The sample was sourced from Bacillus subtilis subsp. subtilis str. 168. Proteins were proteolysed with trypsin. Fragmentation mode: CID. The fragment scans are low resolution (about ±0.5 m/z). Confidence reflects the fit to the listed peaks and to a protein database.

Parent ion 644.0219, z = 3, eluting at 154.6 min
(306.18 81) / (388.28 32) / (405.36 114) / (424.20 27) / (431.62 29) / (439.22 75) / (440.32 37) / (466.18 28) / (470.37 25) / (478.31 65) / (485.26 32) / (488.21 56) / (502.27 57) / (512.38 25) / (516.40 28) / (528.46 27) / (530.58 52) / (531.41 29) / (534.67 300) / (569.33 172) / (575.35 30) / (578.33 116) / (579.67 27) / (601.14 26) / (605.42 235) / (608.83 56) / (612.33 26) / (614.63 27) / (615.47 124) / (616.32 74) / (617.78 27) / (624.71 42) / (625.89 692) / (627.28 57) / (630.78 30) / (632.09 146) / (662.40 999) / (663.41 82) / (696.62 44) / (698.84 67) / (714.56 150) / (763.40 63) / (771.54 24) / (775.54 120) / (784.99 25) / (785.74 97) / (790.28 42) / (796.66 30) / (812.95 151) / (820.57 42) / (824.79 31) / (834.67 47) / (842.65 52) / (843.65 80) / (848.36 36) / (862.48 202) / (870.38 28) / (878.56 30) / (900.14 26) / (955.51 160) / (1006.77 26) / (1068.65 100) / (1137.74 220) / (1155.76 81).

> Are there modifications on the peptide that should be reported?
Nope.

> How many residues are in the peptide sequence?
It contains 19 residues.

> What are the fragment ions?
[(662.40, "y6"), (625.89, "b13-H2O²⁺"), (534.67, "y4 or b11²⁺"), (605.42, "y5"), (1137.74, "b12-H2O"), (862.48, "y8"), (569.33, "b12-H2O²⁺"), (955.51, "b10"), (812.95, "b17²⁺"), (714.56, "b7"), (615.47, "b6"), (775.54, "y7"), (578.33, "b12²⁺"), (405.36, "y3"), (1068.65, "b11"), (785.74, "b8"), (663.41, "y6+i"), (306.18, "y2"), (1155.76, "b12"), (843.65, "y17²⁺"), (502.27, "b5"), (842.65, "b9"), (878.56, "b18²⁺"), (516.40, "y4-H2O"), (900.14, "y18²⁺")]

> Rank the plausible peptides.
  MLEGALVAGLLSIGAEVMR - very strong

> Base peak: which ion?
The peak at m/z 662.40 is y6: the last 6 residues (GAEVMR), charge 1+.

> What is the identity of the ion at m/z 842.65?
The peak at m/z 842.65 is assigned to b9, which represents the first 9 residues (MLEGALVAG), charge 1+.

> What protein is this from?
Phosphoglucosamine mutase (glmM, O34824), residues 55 to 73.